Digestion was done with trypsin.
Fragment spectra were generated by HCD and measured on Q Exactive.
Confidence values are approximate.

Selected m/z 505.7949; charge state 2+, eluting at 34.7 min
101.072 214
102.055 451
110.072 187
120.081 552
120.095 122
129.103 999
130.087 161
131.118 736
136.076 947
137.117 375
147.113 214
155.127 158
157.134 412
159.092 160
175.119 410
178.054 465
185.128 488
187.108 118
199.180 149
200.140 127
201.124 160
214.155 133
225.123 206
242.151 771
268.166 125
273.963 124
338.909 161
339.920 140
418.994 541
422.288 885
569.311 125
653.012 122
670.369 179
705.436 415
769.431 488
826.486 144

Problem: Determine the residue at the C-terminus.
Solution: K, lysine.

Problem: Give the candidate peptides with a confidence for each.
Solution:
1) LQVTM(+15.99)PGIK(+8.01) - very high, 99%

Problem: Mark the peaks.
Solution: immonium Q (101.072), y1-H2O (137.117), y1 (155.127), a2 (214.155), b2-NH3 (225.123), b2 (242.151), internal PGI (268.166), y4 (422.288), y5 (569.311), y6 (670.369), y7-CH4SO (705.436), y7 (769.431)

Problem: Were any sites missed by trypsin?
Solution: There are none.